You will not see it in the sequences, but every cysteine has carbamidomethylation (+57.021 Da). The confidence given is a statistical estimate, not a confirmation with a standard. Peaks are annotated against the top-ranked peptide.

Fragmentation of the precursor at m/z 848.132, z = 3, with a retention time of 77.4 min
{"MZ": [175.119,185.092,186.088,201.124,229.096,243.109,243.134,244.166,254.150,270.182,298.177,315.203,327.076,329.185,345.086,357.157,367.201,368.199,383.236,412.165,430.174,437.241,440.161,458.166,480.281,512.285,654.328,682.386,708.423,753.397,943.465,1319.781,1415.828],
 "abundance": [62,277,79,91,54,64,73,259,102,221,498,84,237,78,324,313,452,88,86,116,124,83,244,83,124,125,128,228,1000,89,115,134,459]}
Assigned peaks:
185.09,b2
186.09,internal NA
201.12,internal TV
243.11,internal NAG
243.13,internal LE
270.18,a3
298.18,b3
383.24,y3
437.24,internal PPLE
512.29,y4
654.33,b6-H2O
682.39,y6
708.42,y13^2+
753.40,b7-H2O
1415.83,y13
Plausible peptides:
* (ac)-AALCLTVNAGNPPLEALLAVEHVK (90%)
Mods: acetylation on the N-terminus
Chemical formula: C113H188N30O34S
Calculated mass: 2541.3625 Da
Neutral mass: 2541.374 Da
Stretches of unproven order: A1-A2, C4-N11, P12-L18, A19-V20, H22-K24

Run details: Species: Mus musculus. Conditions of this sample: strain: GAN-KP gastric cancer cells; material: extracellular vesicles from conditioned medium. Protease: trypsin. Instrument of acquisition: Q Exactive.